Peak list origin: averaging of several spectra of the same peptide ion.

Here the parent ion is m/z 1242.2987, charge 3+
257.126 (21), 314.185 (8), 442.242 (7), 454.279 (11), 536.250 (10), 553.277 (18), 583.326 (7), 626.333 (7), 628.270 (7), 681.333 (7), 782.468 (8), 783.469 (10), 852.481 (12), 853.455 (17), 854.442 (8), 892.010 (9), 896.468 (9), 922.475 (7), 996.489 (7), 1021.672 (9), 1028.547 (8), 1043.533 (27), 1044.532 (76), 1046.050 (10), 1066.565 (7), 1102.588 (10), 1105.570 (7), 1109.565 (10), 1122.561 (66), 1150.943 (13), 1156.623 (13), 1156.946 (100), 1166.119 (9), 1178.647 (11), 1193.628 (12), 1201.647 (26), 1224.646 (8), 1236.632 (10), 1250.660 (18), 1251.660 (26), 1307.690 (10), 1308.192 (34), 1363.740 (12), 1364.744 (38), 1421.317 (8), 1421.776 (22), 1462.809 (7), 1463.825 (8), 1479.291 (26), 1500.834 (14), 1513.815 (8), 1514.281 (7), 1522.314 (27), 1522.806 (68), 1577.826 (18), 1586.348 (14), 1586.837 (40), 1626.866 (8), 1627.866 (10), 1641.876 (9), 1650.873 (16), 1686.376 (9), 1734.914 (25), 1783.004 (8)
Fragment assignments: y4 (454.279), y5 (583.326), y9 (896.468), y11 (1122.561), y12 (1250.660), y13 (1363.740), y14 (1462.809), y21^2+ (1166.119), y22^2+ (1201.647), y26^2+ (1421.776), y28^2+ (1522.806), y29^2+ (1586.837), y30^2+ (1650.873), y31^2+ (1686.376), y32^2+ (1734.914), y32^3+ (1156.946), b3 (257.126), b6 (553.277), b7 (681.333), b10 (996.489), b11 (1109.565), b28^2+ (1479.291), y11-NH3 (1105.570), y28-H2O^2+ (1513.815), y28-NH3^2+ (1514.281), y29-H2O^2+ (1577.826), y30-H2O^2+ (1641.876), b6-NH3 (536.250), p-NH3^3+ (1236.632), y12 isotope (1251.660), y14 isotope (1463.825)
Candidate: AGQPAQQSDLIN[+0.9840]VAQ[+0.9840]LTAQYYVLKPEAGNAEHAVK [tentative]; alternatively AGQPAQQSDLIN[+0.9840]VAQLTAQYYVLKPEAGN[+0.9840]AEHAVK [tentative]
The doubt is over which residue is modified.
Protein: Phosphoglucomutase (pgm, P36938); Location: 7-41

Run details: The sample was sourced from Escherichia coli. MS/MS fragmentation: HCD.